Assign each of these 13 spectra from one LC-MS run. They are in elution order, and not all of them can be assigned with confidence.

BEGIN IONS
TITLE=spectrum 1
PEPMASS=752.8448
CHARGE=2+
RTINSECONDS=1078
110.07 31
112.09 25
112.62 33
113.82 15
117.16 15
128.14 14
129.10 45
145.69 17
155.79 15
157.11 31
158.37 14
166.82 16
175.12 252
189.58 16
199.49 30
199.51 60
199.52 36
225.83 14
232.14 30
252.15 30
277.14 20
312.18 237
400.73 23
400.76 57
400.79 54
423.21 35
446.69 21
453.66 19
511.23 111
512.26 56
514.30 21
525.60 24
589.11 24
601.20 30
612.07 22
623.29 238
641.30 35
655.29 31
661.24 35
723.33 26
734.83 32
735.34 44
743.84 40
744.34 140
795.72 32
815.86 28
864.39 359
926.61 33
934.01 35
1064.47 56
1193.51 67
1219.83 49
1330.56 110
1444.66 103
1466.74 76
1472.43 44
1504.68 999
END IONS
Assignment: no peptide assigned

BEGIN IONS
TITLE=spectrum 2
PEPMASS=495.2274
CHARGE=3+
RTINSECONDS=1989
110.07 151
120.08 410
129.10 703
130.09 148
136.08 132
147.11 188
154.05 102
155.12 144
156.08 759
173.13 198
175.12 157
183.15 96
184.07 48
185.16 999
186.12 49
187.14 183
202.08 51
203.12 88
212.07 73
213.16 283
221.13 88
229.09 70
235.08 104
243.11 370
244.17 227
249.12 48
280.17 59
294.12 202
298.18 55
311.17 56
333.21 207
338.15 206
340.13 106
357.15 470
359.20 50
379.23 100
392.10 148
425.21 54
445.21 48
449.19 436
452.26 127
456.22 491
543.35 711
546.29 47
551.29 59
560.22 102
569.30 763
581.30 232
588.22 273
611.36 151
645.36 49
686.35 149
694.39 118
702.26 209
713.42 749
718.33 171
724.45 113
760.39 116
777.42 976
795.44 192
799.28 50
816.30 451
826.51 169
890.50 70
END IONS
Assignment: SHS[Phospho]PVNNVLVNSH
Assignment confidence: good, 95%
Matched peaks: {"y1": 156.08, "y2": 243.11, "b3-H3PO4": 294.12, "internal-PVN": 311.17, "y3-NH3": 340.13, "y3": 357.15, "b3": 392.10, "internal-PVNN": 425.21, "b8-H2O(2+)": 449.19, "y4": 456.22, "y5-H2O": 551.29, "a5": 560.22, "y5": 569.30, "y11-H3PO4(2+)": 581.30, "b5": 588.22, "b6": 702.26, "b7-H3PO4": 718.33, "b7-NH3": 799.28, "b7": 816.30}

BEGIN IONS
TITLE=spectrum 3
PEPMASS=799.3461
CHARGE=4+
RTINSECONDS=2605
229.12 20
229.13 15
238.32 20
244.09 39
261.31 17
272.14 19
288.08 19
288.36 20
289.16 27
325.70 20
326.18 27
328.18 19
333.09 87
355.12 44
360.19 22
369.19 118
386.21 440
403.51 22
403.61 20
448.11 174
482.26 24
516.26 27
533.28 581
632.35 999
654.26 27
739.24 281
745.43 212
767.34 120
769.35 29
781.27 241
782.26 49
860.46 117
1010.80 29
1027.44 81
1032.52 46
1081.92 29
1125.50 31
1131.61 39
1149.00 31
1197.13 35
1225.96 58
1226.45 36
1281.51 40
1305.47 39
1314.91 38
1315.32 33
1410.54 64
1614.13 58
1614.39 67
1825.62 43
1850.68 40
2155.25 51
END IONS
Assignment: DLNQQHNSNDN[Deamidated]EHGGAGGGVC[Carbamidomethyl]GDDIVFPGGR
Assignment confidence: speculative, 25%
Lower-ranked matches: DLN[Deamidated]QQHNSNDNEHGGAGGGVC[Carbamidomethyl]GDDIVFPGGR (speculative, 20%); DLNQQHNSN[Deamidated]DNEHGGAGGGVC[Carbamidomethyl]GDDIVFPGGR (speculative, 15%); DLNQQHN[Deamidated]SNDNEHGGAGGGVC[Carbamidomethyl]GDDIVFPGGR (speculative, 15%)
Matched peaks (first sequence): {"b2": 229.12, "y3-NH3": 272.14, "internal-GDD": 288.08, "y3": 289.16, "internal-DIV": 328.18, "internal-C[Carbamidomethyl]GD": 333.09, "y4-NH3": 369.19, "y4": 386.21, "internal-C[Carbamidomethyl]GDD": 448.11, "y5-NH3": 516.26, "y5": 533.28, "y6": 632.35, "y7": 745.43, "y8": 860.46, "y10": 1032.52, "b21(2+)": 1081.92, "b11": 1281.51, "b12": 1410.54}

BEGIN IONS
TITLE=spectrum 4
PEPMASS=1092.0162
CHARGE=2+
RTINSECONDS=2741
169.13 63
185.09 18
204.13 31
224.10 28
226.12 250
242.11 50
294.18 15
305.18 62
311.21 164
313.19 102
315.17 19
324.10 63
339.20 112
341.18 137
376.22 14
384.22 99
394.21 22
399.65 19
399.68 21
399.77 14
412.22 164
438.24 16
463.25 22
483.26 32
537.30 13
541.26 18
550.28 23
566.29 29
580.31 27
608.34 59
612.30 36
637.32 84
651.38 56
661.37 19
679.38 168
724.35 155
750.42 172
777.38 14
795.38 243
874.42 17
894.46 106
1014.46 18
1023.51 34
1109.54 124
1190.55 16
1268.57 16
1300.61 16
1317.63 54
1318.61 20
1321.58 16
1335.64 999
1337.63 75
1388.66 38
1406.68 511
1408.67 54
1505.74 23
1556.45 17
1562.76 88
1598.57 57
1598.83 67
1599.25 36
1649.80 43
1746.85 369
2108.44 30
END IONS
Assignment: no reliable match

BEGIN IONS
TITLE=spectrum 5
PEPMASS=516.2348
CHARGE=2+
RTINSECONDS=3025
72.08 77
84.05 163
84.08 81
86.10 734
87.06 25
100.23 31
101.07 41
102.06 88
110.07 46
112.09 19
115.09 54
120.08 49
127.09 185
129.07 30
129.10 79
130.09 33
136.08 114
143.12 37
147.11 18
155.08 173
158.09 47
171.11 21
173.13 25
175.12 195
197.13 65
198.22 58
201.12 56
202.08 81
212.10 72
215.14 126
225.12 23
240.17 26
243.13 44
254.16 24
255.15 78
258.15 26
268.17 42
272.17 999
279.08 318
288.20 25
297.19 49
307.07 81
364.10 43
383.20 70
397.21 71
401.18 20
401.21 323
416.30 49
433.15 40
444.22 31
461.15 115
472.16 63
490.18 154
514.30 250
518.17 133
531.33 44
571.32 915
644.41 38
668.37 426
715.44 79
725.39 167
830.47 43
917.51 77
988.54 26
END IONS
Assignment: C[Pyro-carbamidomethyl]YGPGLEPR
Assignment confidence: fair, 75%
Matched peaks: {"immonium E-H2O": 84.05, "immonium L/I": 86.10, "immonium E": 102.06, "immonium R-NH3": 112.09, "internal-GP-CO": 127.09, "immonium Y": 136.08, "internal-GL-CO": 143.12, "internal-GP": 155.08, "y1-NH3": 158.09, "internal-GL": 171.11, "y1": 175.12, "internal-GPG": 212.10, "internal-LE-CO": 215.14, "internal-LE-H2O": 225.12, "internal-LE": 243.13, "y2-H2O": 254.16, "y2-NH3": 255.15, "internal-PGL": 268.17, "y2": 272.17, "a2": 279.08, "b2": 307.07, "b3": 364.10, "y3-H2O": 383.20, "internal-PGLE": 397.21, "y3": 401.21, "a4": 433.15, "b4": 461.15, "a5": 490.18, "y4": 514.30, "b5": 518.17, "y5": 571.32, "y6": 668.37, "y7": 725.39}

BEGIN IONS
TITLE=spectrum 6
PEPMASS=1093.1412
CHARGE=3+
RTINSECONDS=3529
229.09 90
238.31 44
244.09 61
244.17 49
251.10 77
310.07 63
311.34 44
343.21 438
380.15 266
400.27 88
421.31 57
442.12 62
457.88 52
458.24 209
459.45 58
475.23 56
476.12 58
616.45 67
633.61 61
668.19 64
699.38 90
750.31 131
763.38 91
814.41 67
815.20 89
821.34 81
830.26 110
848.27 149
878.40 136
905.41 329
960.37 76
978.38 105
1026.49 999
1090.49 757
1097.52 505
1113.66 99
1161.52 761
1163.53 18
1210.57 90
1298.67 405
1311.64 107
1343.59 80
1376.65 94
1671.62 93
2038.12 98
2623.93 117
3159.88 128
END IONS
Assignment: NNDDDQYIWESSAGGTFTIAPDDSEM[Oxidation]PKR as its M+2 isotope
Assignment confidence: good, 90%
Matched peaks: {"b2": 229.09, "y3": 400.27, "b4-NH3": 442.12, "y6-CH4SO": 699.38, "y6": 763.38, "y7-CH4SO": 814.41, "b7-NH3": 848.27, "y7": 878.40, "b8-H2O": 960.37, "b8": 978.38, "y9-CH4SO": 1026.49, "y9": 1090.49, "y10-CH4SO": 1097.52, "y10": 1161.52}

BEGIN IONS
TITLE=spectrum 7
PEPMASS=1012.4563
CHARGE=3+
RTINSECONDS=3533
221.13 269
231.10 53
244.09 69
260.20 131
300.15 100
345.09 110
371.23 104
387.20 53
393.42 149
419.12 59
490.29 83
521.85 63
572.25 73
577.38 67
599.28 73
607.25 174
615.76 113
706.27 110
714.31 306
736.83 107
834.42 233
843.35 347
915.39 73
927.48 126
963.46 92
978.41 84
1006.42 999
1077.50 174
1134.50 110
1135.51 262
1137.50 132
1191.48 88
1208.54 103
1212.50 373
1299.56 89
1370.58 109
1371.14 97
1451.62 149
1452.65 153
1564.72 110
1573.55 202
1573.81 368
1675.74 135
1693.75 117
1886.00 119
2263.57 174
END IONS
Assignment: M[Oxidation]NE[Dehydrated]LIDEYHSIQLNEMNETNETELK
Assignment confidence: tentative, 50%
Lower-ranked matches: M[Oxidation]NELID[Dehydrated]EYHSIQLNEMNETNETELK (speculative, 30%); M[Oxidation]NELIDE[Dehydrated]YHSIQLNEMNETNETELK (speculative, 5%)
Matched peaks (first sequence): {"internal-ET": 231.10, "internal-NE": 244.09, "y2": 260.20, "y3-H2O": 371.23, "y4": 490.29, "b9(2+)": 572.25, "b5": 599.28, "b10-NH3(2+)": 607.25, "b10(2+)": 615.76, "b6": 714.31, "y7": 834.42, "b7": 843.35, "y8": 963.46, "b8": 1006.42, "y9": 1077.50, "y10": 1208.54, "b10-H2O": 1212.50, "y12": 1451.62, "y13": 1564.72, "y14-NH3": 1675.74}

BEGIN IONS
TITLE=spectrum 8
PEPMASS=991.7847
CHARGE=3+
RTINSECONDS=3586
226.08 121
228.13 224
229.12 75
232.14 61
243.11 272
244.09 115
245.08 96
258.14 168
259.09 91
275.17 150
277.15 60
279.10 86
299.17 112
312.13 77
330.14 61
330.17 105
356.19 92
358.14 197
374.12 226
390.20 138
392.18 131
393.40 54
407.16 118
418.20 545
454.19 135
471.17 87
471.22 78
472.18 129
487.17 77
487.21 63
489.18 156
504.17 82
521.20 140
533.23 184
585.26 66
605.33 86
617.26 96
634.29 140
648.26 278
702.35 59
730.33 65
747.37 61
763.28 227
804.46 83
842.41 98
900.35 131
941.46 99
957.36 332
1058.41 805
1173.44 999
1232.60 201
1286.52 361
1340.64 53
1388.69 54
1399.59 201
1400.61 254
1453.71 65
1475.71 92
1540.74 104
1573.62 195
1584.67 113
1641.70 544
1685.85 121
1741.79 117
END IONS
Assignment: INQDYLLDEEVGGQLIDTGHDDDNRE
Assignment confidence: firm, 99%
Matched peaks: {"b2": 228.13, "internal-LD": 229.12, "internal-NQ": 243.11, "internal-QD": 244.09, "internal-DE": 245.08, "internal-EE": 259.09, "internal-YL": 277.15, "internal-DY": 279.10, "internal-GQL": 299.17, "internal-IDT": 330.17, "b3": 356.19, "internal-NQD": 358.14, "internal-DEE": 374.12, "internal-DYL": 392.18, "internal-QDY": 407.16, "y3": 418.20, "b4-NH3": 454.19, "b4": 471.22, "internal-LDEE": 487.21, "y9-NH3(2+)": 521.20, "y4": 533.23, "b5-NH3": 617.26, "b5": 634.29, "y5": 648.26, "b6": 747.37, "y6": 763.28, "y7": 900.35, "y8": 957.36, "y9": 1058.41, "y10": 1173.44, "y11": 1286.52, "y15": 1641.70}

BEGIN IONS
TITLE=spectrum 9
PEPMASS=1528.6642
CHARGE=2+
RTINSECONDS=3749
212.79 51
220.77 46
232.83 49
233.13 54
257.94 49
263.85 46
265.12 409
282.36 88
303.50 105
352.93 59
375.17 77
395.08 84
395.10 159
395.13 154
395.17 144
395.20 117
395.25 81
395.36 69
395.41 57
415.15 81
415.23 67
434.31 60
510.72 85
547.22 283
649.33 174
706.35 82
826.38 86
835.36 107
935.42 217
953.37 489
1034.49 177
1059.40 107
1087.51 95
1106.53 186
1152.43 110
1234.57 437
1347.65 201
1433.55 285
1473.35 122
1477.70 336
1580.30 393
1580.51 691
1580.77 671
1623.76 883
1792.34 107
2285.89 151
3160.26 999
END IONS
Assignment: KASFSQGDNVAELEFPYNGDQYDSEVM[Oxidation]
Assignment confidence: good, 90%
Matched peaks: {"y2": 265.12, "internal-PYN": 375.17, "internal-PYNGD": 547.22, "b6": 649.33, "b7": 706.35, "b9": 935.42, "b10": 1034.49, "b11-H2O": 1087.51, "b12": 1234.57, "b13": 1347.65, "y12": 1433.55, "b15": 1623.76}

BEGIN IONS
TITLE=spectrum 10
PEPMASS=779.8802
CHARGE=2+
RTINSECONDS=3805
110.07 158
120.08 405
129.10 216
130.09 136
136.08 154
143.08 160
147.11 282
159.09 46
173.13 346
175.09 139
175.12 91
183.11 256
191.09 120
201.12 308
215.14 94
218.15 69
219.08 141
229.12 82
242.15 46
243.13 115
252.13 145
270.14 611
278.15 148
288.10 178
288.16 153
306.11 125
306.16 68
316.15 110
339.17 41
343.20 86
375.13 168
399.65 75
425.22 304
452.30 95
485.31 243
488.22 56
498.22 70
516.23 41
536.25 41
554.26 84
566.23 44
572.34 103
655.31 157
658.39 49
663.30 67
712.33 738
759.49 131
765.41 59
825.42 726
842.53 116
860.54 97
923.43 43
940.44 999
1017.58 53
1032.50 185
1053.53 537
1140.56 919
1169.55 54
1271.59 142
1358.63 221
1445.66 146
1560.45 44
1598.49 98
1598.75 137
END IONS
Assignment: ISSMSIDLGTEFMK
Assignment confidence: firm, 99%
Matched peaks: {"immonium F": 120.08, "y1-H2O": 129.10, "y1-NH3": 130.09, "y1": 147.11, "a2": 173.13, "b2-H2O": 183.11, "internal-SM-CO": 191.09, "b2": 201.12, "internal-SM": 219.08, "internal-ID": 229.12, "b3-H2O": 270.14, "y2": 278.15, "internal-SSM-H2O": 288.10, "b3": 288.16, "internal-SSM": 306.11, "internal-SID": 316.15, "y3": 425.22, "b5-H2O": 488.22, "y4-H2O": 536.25, "y4": 554.26, "y5": 655.31, "y6": 712.33, "y7": 825.42, "y8-NH3": 923.43, "y8": 940.44, "y9": 1053.53, "y10": 1140.56, "y11": 1271.59, "y12": 1358.63, "y13": 1445.66}

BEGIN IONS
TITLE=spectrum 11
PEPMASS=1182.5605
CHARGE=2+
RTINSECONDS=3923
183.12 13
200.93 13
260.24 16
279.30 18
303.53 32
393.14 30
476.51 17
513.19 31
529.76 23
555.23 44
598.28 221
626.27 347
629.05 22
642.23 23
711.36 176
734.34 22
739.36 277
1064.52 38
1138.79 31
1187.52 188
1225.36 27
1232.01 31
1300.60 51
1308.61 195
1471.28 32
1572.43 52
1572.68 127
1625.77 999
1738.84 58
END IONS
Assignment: IASC[Carbamidomethyl]GHIPVEIPFSVTNSDAVE and a sodium ion in place of a proton (+21.982 Da), position not fixed by the fragments
Assignment confidence: tentative, 40%
Matched peaks: {"a6": 598.28, "b6": 626.27, "b13(2+)": 711.36, "b7": 739.36, "b10": 1064.52, "y11": 1187.52, "y12": 1300.60, "y15": 1625.77, "y16": 1738.84}

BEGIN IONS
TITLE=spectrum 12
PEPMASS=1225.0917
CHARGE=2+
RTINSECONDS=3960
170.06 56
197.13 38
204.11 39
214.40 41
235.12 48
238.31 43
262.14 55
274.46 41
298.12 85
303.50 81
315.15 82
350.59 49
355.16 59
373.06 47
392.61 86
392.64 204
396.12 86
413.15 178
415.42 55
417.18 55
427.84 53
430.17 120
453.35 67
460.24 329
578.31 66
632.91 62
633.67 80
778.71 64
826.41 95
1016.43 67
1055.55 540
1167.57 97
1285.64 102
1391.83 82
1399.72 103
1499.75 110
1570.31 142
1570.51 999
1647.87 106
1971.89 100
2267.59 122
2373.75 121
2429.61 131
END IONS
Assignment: WQDVSADFTITEPHFTLPTDK as its M+1 isotope
Assignment confidence: good, 90%
Matched peaks: {"y2": 262.14, "b2-NH3": 298.12, "b2": 315.15, "b3-NH3": 413.15, "b3": 430.17, "y4": 460.24, "y9": 1055.55, "y10-NH3": 1167.57, "y11": 1285.64}

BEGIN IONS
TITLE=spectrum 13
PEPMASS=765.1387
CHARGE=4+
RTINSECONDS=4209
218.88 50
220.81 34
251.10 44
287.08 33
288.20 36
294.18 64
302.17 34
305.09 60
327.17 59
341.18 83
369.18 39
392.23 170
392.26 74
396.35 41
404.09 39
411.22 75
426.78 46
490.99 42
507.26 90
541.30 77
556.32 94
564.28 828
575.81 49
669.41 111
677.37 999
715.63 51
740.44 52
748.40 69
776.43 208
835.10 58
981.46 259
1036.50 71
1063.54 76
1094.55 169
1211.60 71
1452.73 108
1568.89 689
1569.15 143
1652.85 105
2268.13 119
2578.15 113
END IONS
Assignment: GRAGTILAC[Carbamidomethyl]YLAYKNNLDADQAIM[Oxidation]ELR as its M+1 isotope
Assignment confidence: good, 85%
Matched peaks: {"y2": 288.20, "b6": 556.32, "y4": 564.28, "b7": 669.41, "y5": 677.37, "b8": 740.44, "y6": 748.40, "b10": 1063.54, "b15": 1652.85}

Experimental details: Sample: Schistosoma mansoni. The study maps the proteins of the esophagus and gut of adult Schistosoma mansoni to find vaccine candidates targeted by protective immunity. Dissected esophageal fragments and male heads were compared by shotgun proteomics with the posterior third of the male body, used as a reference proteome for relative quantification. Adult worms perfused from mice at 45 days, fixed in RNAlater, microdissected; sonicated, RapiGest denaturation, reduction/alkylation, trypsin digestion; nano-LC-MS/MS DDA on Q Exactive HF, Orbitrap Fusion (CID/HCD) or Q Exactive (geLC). Experimental condition: material: esophageal fragment; time: adult, 45 days after mouse infection. Proteins were cut into peptides with trypsin.